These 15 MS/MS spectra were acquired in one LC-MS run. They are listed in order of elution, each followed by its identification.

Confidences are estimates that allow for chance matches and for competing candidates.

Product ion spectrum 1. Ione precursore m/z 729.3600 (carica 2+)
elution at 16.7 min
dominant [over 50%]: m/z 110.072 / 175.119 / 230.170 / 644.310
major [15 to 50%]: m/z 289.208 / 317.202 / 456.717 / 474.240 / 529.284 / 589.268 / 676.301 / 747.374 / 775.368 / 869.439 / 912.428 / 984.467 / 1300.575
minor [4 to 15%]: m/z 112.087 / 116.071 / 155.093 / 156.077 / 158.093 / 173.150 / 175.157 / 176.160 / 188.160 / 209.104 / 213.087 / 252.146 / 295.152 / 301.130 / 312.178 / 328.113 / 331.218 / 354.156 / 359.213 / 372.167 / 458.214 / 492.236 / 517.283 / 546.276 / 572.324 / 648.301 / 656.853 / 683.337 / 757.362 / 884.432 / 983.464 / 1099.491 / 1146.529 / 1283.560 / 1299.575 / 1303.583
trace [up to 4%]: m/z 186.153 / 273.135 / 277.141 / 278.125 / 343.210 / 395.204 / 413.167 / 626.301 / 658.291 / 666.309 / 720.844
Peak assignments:
Imm-H	110.072
Imm-R-NH3	112.087
y1-NH3	158.093
y1	175.119
HA internal	209.104
whole tag	230.170
YH-CO internal	273.135
y2-NH3	295.152
YH internal	301.130
y2	312.178
a1	331.218
b1	359.213
HAY internal	372.167
SVHA internal	395.204
b6(2+)	456.717
y3-NH3	458.214
b2	474.240
b7(2+)	492.236
y4	546.276
b3	589.268
a4	648.301
b4-H2O	658.291
y5-NH3	666.309
b4	676.301
y5	683.337
precursor-NH3(2+)	720.844
a5	747.374
b5-H2O	757.362
b5	775.368
y7	869.439
a6	884.432
b6	912.428
b7	983.464
y8	984.467
y9	1099.491
b8	1146.529
Rank 1: (tmt)-EDDSVHAYHR (strong, 90%)
Error: +10.7 ppm
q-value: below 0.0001
Species: Mus musculus
Precursor neutral mass: 1456.705 Da

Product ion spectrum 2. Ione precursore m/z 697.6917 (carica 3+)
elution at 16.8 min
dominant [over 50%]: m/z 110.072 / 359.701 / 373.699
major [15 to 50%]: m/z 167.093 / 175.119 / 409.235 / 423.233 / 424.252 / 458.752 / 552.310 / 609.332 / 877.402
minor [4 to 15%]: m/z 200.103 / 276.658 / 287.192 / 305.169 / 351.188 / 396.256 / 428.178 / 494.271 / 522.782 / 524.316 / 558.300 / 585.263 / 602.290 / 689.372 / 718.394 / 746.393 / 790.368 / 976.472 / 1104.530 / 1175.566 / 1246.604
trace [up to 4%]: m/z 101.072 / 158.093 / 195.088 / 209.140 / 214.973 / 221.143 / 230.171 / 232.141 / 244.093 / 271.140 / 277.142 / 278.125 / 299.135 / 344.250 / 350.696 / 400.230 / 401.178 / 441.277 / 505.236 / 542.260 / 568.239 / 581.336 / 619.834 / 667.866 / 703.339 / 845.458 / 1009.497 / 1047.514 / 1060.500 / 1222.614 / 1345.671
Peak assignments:
Imm-Q	101.072
Imm-H	110.072
y1-NH3	158.093
GH-CO internal	167.093
y1	175.119
GH internal	195.088
AAG internal	200.103
whole tag	230.171
NE internal	244.093
AAGA internal	271.140
b3(2+)	276.658
b1	287.192
PSN internal	299.135
b4(2+)	305.169
b5(2+)	373.699
a2	396.256
y3-NH3	401.178
b6(2+)	423.233
b2	424.252
PSNE internal	428.178
b7(2+)	458.752
b8(2+)	494.271
y4	505.236
b9(2+)	522.782
a3	524.316
b3	552.310
b10(2+)	558.300
a4	581.336
y5-NH3	585.263
y5	602.290
b4	609.332
y6	703.339
a5	718.394
b5	746.393
y7	790.368
b6	845.458
y8	877.402
y9	976.472
y10	1047.514
y11	1104.530
y12	1175.566
y13	1246.604
y14	1345.671
Rank 1: (tmt)-GHQGHVAAGAVSSTPSNER (very strong, 99%)
Error: +3.7 ppm
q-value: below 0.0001
Species: Mus musculus
Precursor neutral mass: 2090.053 Da

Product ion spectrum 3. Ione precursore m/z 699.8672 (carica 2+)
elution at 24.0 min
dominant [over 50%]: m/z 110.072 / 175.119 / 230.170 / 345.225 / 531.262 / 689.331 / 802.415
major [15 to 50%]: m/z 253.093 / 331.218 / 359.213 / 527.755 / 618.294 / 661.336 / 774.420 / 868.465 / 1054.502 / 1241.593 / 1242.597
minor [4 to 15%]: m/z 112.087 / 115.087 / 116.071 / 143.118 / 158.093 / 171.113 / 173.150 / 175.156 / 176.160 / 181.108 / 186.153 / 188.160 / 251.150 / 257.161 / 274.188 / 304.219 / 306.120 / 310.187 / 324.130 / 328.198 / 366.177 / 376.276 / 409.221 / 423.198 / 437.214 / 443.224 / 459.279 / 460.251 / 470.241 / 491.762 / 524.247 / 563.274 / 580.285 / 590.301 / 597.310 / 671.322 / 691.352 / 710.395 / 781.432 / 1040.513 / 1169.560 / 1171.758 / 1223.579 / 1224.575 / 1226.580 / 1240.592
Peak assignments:
Imm-H	110.072
Imm-R-NH3	112.087
AV-CO internal	143.118
y1-NH3	158.093
AV internal	171.113
y1	175.119
whole tag	230.170
LH internal	251.150
HD internal	253.093
y2-NH3	257.161
y2	274.188
HDA internal	324.130
y3-NH3	328.198
a1	331.218
y3	345.225
b1	359.213
LHD internal	366.177
SALH internal	409.221
HDAV internal	423.198
ALHD internal	437.214
y4-NH3	443.224
y4	460.251
b7(2+)	470.241
b8(2+)	527.755
b3	531.262
b9(2+)	563.274
y5-NH3	580.285
a4	590.301
y5	597.310
b4	618.294
a5	661.336
b5-H2O	671.322
b5	689.331
precursor-NH3(2+)	691.352
y6	710.395
a6	774.420
y7	781.432
b6	802.415
y8	868.465
y10	1040.513
b8	1054.502
Rank 1: (tmt)-EGDSALHDAVR (very strong, 99%)
Error: +6.9 ppm
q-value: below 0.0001
Species: Mus musculus
Precursor neutral mass: 1397.720 Da

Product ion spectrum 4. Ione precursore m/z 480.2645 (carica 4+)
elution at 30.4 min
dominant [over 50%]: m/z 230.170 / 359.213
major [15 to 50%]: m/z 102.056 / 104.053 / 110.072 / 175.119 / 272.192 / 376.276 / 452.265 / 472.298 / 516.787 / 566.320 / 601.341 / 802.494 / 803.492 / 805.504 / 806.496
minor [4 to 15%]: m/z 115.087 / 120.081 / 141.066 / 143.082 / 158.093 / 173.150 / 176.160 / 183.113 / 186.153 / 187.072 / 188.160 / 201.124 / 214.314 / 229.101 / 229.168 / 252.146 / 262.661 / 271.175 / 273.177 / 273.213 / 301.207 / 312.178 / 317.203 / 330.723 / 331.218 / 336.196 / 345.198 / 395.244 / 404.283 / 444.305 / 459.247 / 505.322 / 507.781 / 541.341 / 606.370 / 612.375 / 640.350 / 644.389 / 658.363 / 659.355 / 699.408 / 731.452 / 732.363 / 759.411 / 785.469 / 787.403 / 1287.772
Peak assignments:
Imm-E	102.056
y1-NH3	158.093
y1	175.119
whole tag	230.170
y3(2+)	330.723
a1	331.218
b1	359.213
y4(2+)	395.244
a2	444.305
y5(2+)	452.265
b2	472.298
y6-H2O(2+)	507.781
y6(2+)	516.787
y7(2+)	566.320
b3	601.341
b4-H2O	640.350
b4	658.363
y9(2+)	659.355
a5	759.411
b5	787.403
Rank 1: (tmt)-ELEGEVENEQK(tmt)R (very strong, 99%)
Error: +4.2 ppm
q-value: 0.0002
Precursor neutral mass: 1917.029 Da

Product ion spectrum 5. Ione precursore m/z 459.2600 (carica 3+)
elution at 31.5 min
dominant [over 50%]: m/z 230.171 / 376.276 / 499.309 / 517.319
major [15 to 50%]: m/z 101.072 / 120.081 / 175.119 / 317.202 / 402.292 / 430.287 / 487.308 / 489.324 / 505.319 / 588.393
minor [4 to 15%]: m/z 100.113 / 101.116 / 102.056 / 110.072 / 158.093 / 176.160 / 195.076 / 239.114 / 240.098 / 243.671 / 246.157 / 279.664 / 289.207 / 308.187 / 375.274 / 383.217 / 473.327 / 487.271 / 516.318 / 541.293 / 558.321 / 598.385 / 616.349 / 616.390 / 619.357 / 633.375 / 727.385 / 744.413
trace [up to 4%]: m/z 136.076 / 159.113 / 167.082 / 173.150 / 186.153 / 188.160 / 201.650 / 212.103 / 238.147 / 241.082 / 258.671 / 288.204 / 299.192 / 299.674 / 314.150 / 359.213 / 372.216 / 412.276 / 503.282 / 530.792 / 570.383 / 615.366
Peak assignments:
Imm-Q	101.072
Imm-F	120.081
y1-NH3	158.093
y1	175.119
whole tag	230.171
b3(2+)	279.664
y2	288.204
b3-NH3	541.293
b3	558.321
y5	619.357
Rank 1: (tmt)-GRDQAPSFLR (strong, 90%)
Error: +0.8 ppm
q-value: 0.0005
Species: Mus musculus
Precursor neutral mass: 1374.758 Da

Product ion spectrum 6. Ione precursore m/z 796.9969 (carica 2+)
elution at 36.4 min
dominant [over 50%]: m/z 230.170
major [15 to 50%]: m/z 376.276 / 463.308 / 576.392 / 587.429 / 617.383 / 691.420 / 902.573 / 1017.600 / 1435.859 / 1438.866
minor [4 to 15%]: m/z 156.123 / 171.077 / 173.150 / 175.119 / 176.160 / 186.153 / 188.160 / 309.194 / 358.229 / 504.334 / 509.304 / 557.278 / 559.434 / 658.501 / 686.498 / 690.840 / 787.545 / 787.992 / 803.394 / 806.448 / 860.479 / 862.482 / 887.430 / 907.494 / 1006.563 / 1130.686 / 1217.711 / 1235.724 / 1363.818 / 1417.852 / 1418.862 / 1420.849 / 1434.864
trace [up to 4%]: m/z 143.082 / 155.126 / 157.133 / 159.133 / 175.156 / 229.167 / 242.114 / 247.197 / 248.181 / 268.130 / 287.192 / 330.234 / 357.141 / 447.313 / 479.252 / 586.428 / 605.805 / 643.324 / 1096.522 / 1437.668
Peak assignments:
whole tag	230.170
y1	376.276
y2	463.308
b5(2+)	509.304
a1	559.434
y3	576.392
b1	587.429
a2	658.501
b2	686.498
y4	691.420
b3	787.545
precursor-H2O(2+)	787.992
y5	806.448
b4	902.573
y6	907.494
y7	1006.563
b5	1017.600
b6	1130.686
b7	1217.711
Rank 1: (tmt)-K(tmt)VTDDISK(tmt) (very strong, 99%)
Error: +2.4 ppm
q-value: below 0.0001
Species: Mus musculus
Precursor neutral mass: 1591.979 Da

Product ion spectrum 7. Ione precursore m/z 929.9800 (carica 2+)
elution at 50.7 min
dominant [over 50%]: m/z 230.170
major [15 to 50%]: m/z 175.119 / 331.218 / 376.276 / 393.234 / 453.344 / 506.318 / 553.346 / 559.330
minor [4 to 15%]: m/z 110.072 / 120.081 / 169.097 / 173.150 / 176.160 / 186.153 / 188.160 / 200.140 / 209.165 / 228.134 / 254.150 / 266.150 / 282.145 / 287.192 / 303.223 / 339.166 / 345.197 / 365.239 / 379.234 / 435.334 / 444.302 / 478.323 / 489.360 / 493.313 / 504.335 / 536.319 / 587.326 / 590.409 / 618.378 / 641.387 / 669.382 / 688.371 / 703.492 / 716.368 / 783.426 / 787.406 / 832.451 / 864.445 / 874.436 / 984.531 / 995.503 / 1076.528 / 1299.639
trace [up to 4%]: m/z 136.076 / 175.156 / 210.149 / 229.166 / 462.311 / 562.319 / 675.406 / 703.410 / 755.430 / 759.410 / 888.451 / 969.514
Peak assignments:
Imm-Y	136.076
whole tag	230.170
a1	365.239
y1	376.276
b1	393.234
a2	478.323
y2	504.335
b2	506.318
y3	618.378
a3	641.387
b3	669.382
a4	755.430
b4	783.426
y5	864.445
b6	995.503
y7	1076.528
Rank 1: (tmt)-YLYNPDMDNQK(tmt) (very strong, 99%)
Error: +6.3 ppm
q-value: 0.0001
Species: Mus musculus
Precursor neutral mass: 1857.945 Da

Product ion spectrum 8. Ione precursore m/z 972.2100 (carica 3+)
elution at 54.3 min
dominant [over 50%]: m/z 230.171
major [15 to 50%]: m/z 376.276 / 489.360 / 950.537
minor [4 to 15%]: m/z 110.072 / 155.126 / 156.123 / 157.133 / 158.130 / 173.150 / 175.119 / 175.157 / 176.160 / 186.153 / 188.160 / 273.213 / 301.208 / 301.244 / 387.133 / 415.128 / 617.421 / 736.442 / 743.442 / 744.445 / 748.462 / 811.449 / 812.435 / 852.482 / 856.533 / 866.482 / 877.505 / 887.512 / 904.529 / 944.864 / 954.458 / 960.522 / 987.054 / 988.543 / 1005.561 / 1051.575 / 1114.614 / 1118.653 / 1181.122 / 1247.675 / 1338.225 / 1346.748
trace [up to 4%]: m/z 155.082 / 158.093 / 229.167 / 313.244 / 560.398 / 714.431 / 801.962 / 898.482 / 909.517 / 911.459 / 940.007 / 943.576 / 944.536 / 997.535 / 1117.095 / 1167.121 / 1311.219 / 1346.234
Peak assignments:
whole tag	230.171
a1	273.213
b1	301.208
y1	376.276
y2	489.360
y3	617.421
y4	748.462
b4-CH4SO	856.533
y5	877.505
b9(2+)	898.482
precursor-CH4SO(3+)	950.537
y6-NH3	988.543
y12(2+)	997.535
y6	1005.561
b6-CH4SO	1114.614
y7	1118.653
y8	1247.675
Rank 1: (tmt)-AM(ox)K(tmt)DEEK(tmt)MELQEMQLK(tmt) at M+1 (strong, 90%)
Precursor neutral mass: 2913.608 Da (M+1 peak)

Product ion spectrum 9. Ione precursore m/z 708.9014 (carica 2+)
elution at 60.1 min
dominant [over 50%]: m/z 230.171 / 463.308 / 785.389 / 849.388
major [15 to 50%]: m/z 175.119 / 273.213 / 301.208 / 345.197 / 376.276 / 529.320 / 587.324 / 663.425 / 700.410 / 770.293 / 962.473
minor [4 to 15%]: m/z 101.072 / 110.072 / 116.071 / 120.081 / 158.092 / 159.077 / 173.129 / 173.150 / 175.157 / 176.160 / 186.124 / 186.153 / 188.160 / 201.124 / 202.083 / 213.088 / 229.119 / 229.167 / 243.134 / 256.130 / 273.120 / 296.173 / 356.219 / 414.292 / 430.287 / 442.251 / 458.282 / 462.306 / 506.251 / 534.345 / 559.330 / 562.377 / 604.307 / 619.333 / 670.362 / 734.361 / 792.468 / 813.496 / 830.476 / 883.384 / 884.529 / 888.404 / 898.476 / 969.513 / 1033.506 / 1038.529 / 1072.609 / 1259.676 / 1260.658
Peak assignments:
y1-NH3	158.092
y1	175.119
whole tag	230.171
y2-NH3	273.120
b1	345.197
LEL internal	356.219
a2	430.287
b2	458.282
a3	559.330
b3	587.324
y6	604.307
b4	700.410
b5	813.496
y8	830.476
b6	884.529
y10	1072.609
Rank 1: (tmt)-DLELLASGVDR (very strong, 99%)
Error: +4.2 ppm
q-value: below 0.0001
Species: Mus musculus
Precursor neutral mass: 1415.788 Da

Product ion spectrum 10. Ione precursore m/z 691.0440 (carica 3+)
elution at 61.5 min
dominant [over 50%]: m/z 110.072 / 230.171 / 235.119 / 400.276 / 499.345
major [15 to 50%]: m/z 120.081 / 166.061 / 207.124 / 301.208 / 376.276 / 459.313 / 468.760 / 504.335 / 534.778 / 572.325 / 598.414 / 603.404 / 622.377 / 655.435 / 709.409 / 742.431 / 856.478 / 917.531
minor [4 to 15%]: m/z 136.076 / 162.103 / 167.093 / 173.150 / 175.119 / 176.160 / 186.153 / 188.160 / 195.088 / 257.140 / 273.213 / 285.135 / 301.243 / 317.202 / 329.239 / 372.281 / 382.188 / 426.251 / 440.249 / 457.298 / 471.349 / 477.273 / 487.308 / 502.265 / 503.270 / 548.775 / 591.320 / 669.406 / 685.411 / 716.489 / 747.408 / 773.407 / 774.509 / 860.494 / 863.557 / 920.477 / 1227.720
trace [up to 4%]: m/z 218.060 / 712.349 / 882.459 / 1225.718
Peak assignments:
Imm-H	110.072
Imm-F	120.081
Imm-Y	136.076
whole tag	230.171
a1	273.213
b1	301.208
a2	372.281
y1	376.276
PHF internal	382.188
b2	400.276
y2-CH4SO	459.313
a3	471.349
b3	499.345
b4	598.414
y3-CH4SO	622.377
b5	655.435
y4-CH4SO	709.409
y4	773.407
y5-CH4SO	856.478
b7	917.531
y5	920.477
Rank 1: (tmt)-AVVVGFDPHFSYM(ox)K(tmt) (very strong, 99%)
Error: +4.2 ppm
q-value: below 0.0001
Species: Mus musculus
Precursor neutral mass: 2070.110 Da
Likely interfering peptide: (tmt)-VQDLGHGC(cam)IFLVQK(tmt) (3+), giving b2 457.298, y2 504.335, b3 572.325, y3 603.404, b4 685.411, y4 716.489, b5 742.431, y5 863.557

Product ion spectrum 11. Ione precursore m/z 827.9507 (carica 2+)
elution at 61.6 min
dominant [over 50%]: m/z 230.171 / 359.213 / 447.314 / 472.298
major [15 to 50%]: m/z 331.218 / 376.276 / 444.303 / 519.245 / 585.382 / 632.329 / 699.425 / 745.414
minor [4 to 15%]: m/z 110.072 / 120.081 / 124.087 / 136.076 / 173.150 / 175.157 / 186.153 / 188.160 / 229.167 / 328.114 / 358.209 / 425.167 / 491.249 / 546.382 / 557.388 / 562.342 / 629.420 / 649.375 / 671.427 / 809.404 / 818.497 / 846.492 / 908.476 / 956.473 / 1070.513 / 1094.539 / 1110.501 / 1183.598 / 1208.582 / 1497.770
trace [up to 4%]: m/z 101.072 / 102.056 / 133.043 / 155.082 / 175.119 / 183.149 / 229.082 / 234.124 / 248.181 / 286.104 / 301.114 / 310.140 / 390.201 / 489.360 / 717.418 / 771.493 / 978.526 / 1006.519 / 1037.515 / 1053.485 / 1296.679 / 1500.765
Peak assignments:
Imm-E	102.056
Imm-F	120.081
Imm-C(cam)	133.043
whole tag	230.171
a1	331.218
b1	359.213
y1	376.276
a2	444.303
y2	447.314
b2	472.298
a3	557.388
y3	562.342
b3	585.382
y4	649.375
a4	671.427
b4	699.425
y5	809.404
a5	818.497
b5	846.492
y6	956.473
a6	978.526
b6	1006.519
y7-NH3	1053.485
y7	1070.513
y8	1183.598
b8	1208.582
y9	1296.679
Rank 1: (tmt)-ELLNFC(cam)SDAK(tmt) (very strong, 99%)
Error: +4.0 ppm
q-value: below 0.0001
Species: Mus musculus
Precursor neutral mass: 1653.887 Da

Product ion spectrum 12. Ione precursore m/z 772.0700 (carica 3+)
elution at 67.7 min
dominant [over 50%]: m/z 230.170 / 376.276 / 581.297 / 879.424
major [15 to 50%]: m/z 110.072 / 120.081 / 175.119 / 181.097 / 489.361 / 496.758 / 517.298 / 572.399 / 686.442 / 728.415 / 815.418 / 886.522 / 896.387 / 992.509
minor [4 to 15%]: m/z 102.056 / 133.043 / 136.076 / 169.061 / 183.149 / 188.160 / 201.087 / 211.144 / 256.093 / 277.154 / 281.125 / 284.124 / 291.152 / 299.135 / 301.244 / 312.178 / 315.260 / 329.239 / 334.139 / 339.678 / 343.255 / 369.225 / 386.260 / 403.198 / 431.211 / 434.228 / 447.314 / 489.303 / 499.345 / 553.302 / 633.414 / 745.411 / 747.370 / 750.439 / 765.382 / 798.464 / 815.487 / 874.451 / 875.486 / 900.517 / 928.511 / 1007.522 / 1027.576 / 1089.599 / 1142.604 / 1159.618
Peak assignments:
Imm-E	102.056
Imm-F	120.081
whole tag	230.170
PSN-H2O internal	281.125
PSN internal	299.135
y1	376.276
b2	434.228
y2	489.361
b3-CH4SO	517.298
a3	553.302
y3-CH4SO	572.399
b3	581.297
y4-CH4SO	686.442
b5-H2O	747.370
y4	750.439
b5	765.382
y5-CH4SO	815.487
b6	879.424
y6-CH4SO	886.522
b7-CH4SO	928.511
b7	992.509
b8-CH4SO	1027.576
b9-CH4SO	1142.604
y9-CH4SO	1159.618
Rank 1: (tmt)-M(ox)GFPSNIVDSAAENM(ox)IK(tmt) (very strong, 99%)
Error: +5.7 ppm
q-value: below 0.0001
Species: Mus musculus
Precursor neutral mass: 2313.188 Da

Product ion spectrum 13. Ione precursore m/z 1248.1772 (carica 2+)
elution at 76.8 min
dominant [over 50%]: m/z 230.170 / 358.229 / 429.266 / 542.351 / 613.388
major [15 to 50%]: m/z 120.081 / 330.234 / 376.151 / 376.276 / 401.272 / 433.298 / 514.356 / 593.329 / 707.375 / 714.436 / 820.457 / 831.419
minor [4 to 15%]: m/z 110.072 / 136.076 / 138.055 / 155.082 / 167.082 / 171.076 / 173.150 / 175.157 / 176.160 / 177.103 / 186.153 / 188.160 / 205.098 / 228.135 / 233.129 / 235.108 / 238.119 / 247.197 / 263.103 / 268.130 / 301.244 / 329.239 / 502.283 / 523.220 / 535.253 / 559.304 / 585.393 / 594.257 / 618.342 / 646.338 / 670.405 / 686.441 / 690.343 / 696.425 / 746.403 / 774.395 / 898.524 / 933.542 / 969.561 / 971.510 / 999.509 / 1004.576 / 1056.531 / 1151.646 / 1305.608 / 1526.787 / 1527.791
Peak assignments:
Imm-F	120.081
Imm-Y	136.076
LN internal	228.135
whole tag	230.170
DF-CO internal	235.108
DF internal	263.103
a1	330.234
b1	358.229
PYD internal	376.151
y1	376.276
a2	401.272
b2	429.266
y2	433.298
a3	514.356
PYDF internal	523.220
b3	542.351
a4	585.393
y3	593.329
PYDFA internal	594.257
b4	613.388
a5	686.441
y4-NH3	690.343
b5-H2O	696.425
y4	707.375
b5	714.436
y5	820.457
b7	898.524
y6	933.542
b8	969.561
y7	1004.576
y8	1151.646
y11	1526.787
y11 iso1	1527.791
Rank 1: (tmt)-QALATPSAPYDFALLNC(cam)GK(tmt) (very strong, 99%)
Error: +4.1 ppm
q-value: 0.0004
Species: Mus musculus
Precursor neutral mass: 2494.340 Da

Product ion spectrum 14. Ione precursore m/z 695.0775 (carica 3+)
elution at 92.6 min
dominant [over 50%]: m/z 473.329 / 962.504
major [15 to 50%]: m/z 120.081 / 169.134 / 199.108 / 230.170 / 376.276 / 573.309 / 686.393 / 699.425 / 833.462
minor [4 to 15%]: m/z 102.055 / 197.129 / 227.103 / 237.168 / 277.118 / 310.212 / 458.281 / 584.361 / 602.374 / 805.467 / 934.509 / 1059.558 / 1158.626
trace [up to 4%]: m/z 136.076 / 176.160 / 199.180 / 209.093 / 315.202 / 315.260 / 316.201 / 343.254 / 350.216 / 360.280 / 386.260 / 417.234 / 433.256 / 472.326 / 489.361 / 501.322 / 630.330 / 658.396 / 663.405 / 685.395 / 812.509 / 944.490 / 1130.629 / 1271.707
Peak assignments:
Imm-E	102.055
Imm-F	120.081
PV-CO internal	169.134
PV internal	197.129
EP-CO internal	199.108
EP-H2O internal	209.093
EP internal	227.103
whole tag	230.170
y2(2+)	237.168
FE internal	277.118
PVL internal	310.212
a1	315.260
b1	343.254
y4(2+)	350.216
y1	376.276
b2	458.281
y2	473.329
b3	573.309
y3-H2O	584.361
y3	602.374
a4	658.396
b4	686.393
y4	699.425
a5	805.467
y5	812.509
b5	833.462
a6	934.509
b6-H2O	944.490
b6	962.504
b7	1059.558
a8	1130.629
b8	1158.626
b9	1271.707
Rank 1: (tmt)-LDDIFEPVLIPEPK(tmt) (very strong, 99%)
Error: +4.2 ppm
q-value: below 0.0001
Species: Mus musculus
Precursor neutral mass: 2082.211 Da

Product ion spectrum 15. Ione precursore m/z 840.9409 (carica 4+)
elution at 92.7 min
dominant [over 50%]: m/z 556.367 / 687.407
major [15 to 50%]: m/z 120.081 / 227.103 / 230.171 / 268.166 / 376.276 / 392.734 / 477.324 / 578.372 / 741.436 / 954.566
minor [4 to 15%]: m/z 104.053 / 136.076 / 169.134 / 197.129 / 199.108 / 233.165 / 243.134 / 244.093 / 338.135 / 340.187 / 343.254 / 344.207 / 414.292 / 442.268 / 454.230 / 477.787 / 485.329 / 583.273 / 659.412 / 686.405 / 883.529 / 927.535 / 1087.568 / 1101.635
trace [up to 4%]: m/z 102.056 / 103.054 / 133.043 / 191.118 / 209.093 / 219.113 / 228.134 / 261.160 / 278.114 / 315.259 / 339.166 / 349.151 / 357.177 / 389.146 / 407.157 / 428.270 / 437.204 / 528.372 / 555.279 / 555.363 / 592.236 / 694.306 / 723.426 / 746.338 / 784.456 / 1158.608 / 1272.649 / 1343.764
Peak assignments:
Imm-E	102.056
Imm-M	104.053
Imm-F	120.081
Imm-C(cam)	133.043
Imm-Y	136.076
PV-CO internal	169.134
AF-CO internal	191.118
PV internal	197.129
EP-CO internal	199.108
EP-H2O internal	209.093
AF internal	219.113
EP internal	227.103
LN internal	228.134
whole tag	230.171
FL-CO internal	233.165
LE internal	243.134
NE internal	244.093
FL internal	261.160
PVA internal	268.166
YN internal	278.114
a1	315.259
ELN-H2O internal	339.166
LEP internal	340.187
b1	343.254
YNA internal	349.151
ELN internal	357.177
y1	376.276
NEY-H2O internal	389.146
NEY internal	407.157
b2	414.292
PELN internal	454.230
y2	477.324
b3	485.329
a4	528.372
b4	556.367
y3	578.372
PELNE internal	583.273
a5	659.412
b5	687.407
y4-H2O	723.426
y4	741.436
PELNEY internal	746.338
b6	784.456
b7	883.529
y6	927.535
b8	954.566
y7	1087.568
b9	1101.635
y8	1158.608
y9	1272.649
b11	1343.764
Rank 1: (tmt)-LAAAMPVAFLEPELNEYNAC(cam)SVYTTK(tmt) (very strong, 99%)
Error: +4.7 ppm
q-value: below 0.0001
Species: Mus musculus
Precursor neutral mass: 3359.734 Da

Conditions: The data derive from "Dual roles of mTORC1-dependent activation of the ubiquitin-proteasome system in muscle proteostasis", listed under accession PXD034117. Sample species: Mus musculus. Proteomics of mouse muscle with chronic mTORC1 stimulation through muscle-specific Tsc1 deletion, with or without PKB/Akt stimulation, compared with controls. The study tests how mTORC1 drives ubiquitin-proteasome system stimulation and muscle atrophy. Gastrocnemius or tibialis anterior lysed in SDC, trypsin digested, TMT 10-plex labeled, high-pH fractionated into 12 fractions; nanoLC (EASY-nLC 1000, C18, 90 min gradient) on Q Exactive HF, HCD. Proteins were subjected to digestion with trypsin. For these measurements the instrument was Q Exactive HF.